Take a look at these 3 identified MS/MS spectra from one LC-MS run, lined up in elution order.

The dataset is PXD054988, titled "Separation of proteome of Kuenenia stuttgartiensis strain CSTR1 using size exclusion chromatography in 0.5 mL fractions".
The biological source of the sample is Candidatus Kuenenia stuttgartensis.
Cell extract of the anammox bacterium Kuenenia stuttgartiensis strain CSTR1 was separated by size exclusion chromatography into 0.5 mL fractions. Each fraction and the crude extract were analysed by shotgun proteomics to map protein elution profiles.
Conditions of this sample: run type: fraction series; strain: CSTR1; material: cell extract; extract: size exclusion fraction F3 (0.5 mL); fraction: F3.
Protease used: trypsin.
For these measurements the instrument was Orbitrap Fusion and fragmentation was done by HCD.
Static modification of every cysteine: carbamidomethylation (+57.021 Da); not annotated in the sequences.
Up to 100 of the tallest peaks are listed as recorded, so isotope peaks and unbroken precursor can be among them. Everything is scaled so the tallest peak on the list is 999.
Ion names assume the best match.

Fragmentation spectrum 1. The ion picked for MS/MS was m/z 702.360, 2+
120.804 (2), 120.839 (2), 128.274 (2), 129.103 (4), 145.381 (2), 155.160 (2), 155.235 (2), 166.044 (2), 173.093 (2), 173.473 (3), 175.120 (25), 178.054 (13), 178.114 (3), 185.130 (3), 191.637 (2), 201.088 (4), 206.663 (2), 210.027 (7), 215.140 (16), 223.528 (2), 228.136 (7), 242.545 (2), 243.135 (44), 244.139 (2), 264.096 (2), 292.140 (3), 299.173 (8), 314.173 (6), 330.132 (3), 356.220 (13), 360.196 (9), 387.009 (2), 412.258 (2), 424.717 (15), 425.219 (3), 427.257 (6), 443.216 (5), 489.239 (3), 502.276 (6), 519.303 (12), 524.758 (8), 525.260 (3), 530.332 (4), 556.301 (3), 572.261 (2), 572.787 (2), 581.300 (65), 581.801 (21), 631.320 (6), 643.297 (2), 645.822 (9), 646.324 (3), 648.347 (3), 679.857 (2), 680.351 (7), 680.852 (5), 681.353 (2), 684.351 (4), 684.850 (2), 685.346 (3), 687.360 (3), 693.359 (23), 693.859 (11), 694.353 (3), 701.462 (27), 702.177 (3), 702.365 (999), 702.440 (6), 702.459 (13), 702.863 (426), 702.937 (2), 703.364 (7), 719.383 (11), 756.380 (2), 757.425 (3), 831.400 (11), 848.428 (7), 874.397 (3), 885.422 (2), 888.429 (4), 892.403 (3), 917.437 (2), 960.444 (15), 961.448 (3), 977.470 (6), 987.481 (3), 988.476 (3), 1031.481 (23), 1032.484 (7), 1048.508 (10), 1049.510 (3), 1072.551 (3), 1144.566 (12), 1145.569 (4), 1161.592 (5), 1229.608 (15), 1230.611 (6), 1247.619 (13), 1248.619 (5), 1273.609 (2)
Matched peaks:
- 175.120: y1 +R
- 519.303: y4 +STR
- 648.347: y5 +E
- 719.383: y6 +A
- 360.196: y6^2+
- 848.428: y7 +E
- 424.717: y7^2+
- 977.470: y8 +E
- 489.239: y8^2+
- 1048.508: y9 +A
- 524.758: y9^2+
- 1161.592: y10 +I
- 581.300: y10^2+
- 645.822: y11^2+ +E
- 243.135: b2 +LE
- 356.220: b3 +I
- 427.257: b4 +A
- 556.301: b5 +E
- 685.346: b6 +E
- 756.380: b7 +A
- 885.422: b8 +E
- 1229.608: b11 +STR
- 502.276: y4-NH3
- 631.320: y5-NH3
- 831.400: y7-NH3
- 960.444: y8-NH3
- 1031.481: y9-NH3
- 1144.566: y10-NH3
- 572.787: y10-NH3^2+
- 1273.609: y11-NH3
- 215.140: a2
- 693.359: parent-H2O^2+
- 702.365: parent^2+
- 173.093: internal AE-CO
- 185.130: internal IA
- 201.088: internal AE
- 314.173: internal EIA
- 330.132: internal AEE
- 443.216: internal EIAE
- 244.139: b2 iso1
- 425.219: y7^2+ iso1
- 525.260: y9^2+ iso1
- 581.801: y10^2+ iso1
- 646.324: y11^2+ iso1
- 693.859: parent-H2O^2+ iso1
- 702.863: parent^2+ iso1
- 703.364: parent^2+ iso2
- 961.448: y8-NH3 iso1
- 1032.484: y9-NH3 iso1
- 1049.510: y9 iso1
- 1145.569: y10-NH3 iso1
- 1230.611: b11 iso1
Potential peptides:
1) LEIAEEAESTRR [0.99]
Cleavages seen: 9 of 11
Residues whose order the peaks leave open: S9-R11

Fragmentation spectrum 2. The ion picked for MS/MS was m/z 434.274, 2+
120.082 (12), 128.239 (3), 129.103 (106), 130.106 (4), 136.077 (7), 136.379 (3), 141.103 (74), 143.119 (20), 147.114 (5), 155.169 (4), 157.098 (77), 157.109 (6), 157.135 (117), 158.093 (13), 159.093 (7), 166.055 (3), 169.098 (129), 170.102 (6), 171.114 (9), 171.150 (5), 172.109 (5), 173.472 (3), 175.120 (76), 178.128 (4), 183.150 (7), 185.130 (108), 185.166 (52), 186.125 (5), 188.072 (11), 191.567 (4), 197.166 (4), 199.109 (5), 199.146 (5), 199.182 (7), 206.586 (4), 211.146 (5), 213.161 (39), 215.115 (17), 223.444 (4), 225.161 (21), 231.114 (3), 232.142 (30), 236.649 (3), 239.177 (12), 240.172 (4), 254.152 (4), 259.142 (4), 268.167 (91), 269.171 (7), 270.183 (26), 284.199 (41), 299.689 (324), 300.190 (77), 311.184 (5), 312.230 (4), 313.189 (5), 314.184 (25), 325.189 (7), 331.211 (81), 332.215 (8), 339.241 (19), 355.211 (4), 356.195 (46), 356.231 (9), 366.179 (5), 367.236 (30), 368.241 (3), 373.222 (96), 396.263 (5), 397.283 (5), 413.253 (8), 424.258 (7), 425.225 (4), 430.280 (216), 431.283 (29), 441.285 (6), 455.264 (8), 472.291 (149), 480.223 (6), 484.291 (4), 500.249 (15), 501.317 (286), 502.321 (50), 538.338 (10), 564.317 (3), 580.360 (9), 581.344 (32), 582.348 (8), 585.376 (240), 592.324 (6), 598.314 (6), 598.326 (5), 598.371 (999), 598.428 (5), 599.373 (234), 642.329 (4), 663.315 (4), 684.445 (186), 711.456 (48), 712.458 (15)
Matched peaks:
- 175.120: y1 +R
- 232.142: y2 +G
- 331.211: y3 +V
- 430.280: y4 +V
- 501.317: y5 +A
- 598.371: y6 +P
- 299.689: y6^2+
- 711.456: y7 +I
- 356.231: y7^2+
- 157.098: b2 +GV
- 270.183: b3 +I
- 367.236: b4 +P
- 157.109: y1-H2O
- 158.093: y1-NH3
- 215.115: y2-NH3
- 314.184: y3-NH3
- 413.253: y4-NH3
- 484.291: y5-NH3
- 581.344: y6-NH3
- 129.103: a2
- 339.241: a4
- 141.103: internal PA-CO
- 143.119: internal AV-CO
- 169.098: internal PA
- 171.114: internal AV
- 171.150: internal VV-CO
- 183.150: internal IP-CO
- 185.166: internal VI-CO
- 199.146: internal VV
- 211.146: internal IP
- 213.161: internal VI
- 268.167: internal PAV
- 424.258: internal PAVVG
- 130.106: a2 iso1
- 170.102: internal PA iso1
- 269.171: internal PAV iso1
- 300.190: y6^2+ iso1
- 332.215: y3 iso1
- 368.241: b4 iso1
- 431.283: y4 iso1
- 502.321: y5 iso1
- 582.348: y6-NH3 iso1
- 599.373: y6 iso1
- 712.458: y7 iso1
Potential peptides:
1) GVIPAVVGR [0.99]
Cleavages seen: 7 of 8
Residues whose order the peaks leave open: G1-V2

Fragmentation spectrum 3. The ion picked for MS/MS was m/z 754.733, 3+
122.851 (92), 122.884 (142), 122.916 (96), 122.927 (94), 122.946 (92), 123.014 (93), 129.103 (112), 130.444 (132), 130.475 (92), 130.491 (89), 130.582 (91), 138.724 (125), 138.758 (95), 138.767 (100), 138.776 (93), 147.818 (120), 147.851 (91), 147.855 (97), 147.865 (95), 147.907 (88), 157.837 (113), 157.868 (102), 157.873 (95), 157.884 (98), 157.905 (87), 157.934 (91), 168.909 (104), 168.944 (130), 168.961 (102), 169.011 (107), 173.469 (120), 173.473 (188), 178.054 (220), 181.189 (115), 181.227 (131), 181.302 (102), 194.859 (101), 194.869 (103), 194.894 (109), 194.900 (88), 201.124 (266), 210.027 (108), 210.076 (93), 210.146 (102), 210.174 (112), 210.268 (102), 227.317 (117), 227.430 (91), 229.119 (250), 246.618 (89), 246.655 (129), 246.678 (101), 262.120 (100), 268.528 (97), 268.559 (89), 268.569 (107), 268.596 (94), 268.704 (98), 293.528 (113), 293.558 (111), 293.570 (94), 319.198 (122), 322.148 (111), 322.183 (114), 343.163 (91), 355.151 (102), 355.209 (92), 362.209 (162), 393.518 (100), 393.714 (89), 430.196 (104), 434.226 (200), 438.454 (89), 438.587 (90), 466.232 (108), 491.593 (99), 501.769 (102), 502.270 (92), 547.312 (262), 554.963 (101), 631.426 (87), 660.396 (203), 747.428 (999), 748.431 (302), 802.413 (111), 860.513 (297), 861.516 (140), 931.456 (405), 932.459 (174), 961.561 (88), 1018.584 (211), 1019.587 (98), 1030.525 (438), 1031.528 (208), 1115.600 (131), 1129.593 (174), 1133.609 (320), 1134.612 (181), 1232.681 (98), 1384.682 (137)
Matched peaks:
- 319.198: y3 +ATK
- 434.226: y4 +D
- 547.312: y5 +I
- 660.396: y6 +L
- 747.428: y7 +S
- 860.513: y8 +I
- 961.561: y9 +T
- 1018.584: y10 +G
- 1133.609: y11 +D
- 1232.681: y12 +V
- 229.119: b2 +VE
- 343.163: b3 +N
- 430.196: b4 +S
- 802.413: b7 +PFK
- 931.456: b8 +E
- 466.232: b8^2+
- 1030.525: b9 +V
- 1129.593: b10 +V
- 129.103: y1-H2O
- 1115.600: y11-H2O
- 1384.682: b13-H2O
- 201.124: a2
- 502.270: internal PFKE
- 748.431: y7 iso1
- 861.516: y8 iso1
- 932.459: b8 iso1
- 1019.587: y10 iso1
- 1031.528: b9 iso1
- 1134.612: y11 iso1
Potential peptides:
1) VENSPFKEVVDGTISLIDATK [0.99]
Cleavages seen: 15 of 20
Residues whose order the peaks leave open: V1-E2, P5-K7, A19-K21